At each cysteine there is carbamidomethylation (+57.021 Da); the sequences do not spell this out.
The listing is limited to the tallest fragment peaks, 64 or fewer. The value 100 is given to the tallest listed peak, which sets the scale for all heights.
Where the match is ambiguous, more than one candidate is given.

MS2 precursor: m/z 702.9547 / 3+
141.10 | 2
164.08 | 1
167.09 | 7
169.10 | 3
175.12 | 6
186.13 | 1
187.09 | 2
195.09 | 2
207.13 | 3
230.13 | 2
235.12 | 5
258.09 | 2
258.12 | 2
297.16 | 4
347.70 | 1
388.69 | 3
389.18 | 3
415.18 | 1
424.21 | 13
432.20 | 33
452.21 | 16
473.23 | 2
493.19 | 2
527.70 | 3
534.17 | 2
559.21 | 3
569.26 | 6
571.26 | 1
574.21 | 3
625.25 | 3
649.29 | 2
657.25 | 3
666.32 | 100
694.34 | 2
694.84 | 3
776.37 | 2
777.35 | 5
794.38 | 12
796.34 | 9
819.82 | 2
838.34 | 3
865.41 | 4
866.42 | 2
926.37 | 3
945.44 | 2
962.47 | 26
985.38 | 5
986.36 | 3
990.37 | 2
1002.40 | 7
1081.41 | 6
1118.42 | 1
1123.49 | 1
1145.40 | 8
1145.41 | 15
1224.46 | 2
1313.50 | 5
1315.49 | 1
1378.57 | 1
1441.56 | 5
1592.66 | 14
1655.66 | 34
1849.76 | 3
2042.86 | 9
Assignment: AWGHPCEM[+15.9949]CPAQPHPCR
Posterior probability: 0.99
Mods: oxidation on M8; Mass error: -0.9 ppm; Explained intensity: 77%; Protein's organism: Homo sapiens; Neutral mass: 2105.842 Da; Order taken from the database: A1-W2, G3-H4, P5-E7, P15-C16
Annotation: 141.10 (internal PA-CO), 167.09 (internal GH-CO), 169.10 (internal PA), 175.12 (y1), 195.09 (internal GH), 207.13 (internal HP-CO), 230.13 (a2), 235.12 (internal HP), 258.09 (internal PC), 258.12 (b2), 297.16 (internal PAQ), 389.18 (y6-NH3++), 415.18 (y3-NH3), 424.21 (a4), 432.20 (y3), 452.21 (b4), 473.23 (y8-NH3++), 493.19 (b8++), 534.17 (internal PCEM[+15.9949]), 569.26 (y4), 649.29 (y5-NH3), 657.25 (b11++), 666.32 (y5), 777.35 (y6-NH3), 794.38 (y6), 819.82 (y13-NH3++), 838.34 (b7), 865.41 (y7), 945.44 (y8-NH3), 962.47 (y8), 985.38 (b8), 1081.41 (b9-CH4SO), 1145.40 (b9), 1313.50 (b11), 1441.56 (b12), 1655.66 (y13), 1849.76 (y15)

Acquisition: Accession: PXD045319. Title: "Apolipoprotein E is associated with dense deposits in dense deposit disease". The sample material stems from Homo sapiens. FFPE kidney sections; glomeruli laser-microdissected, heat-extracted in Tris/zwittergent, reduced (TCEP), alkylated, trypsin/LysC digested; nanoLC C18 80-min gradient, DDA on Orbitrap Exploris 480 or Q Exactive HF. The sample: material: laser-microdissected glomeruli (FFPE kidney biopsy); clinical group: dense deposit disease. The peptides come from proteins digested with trypsin.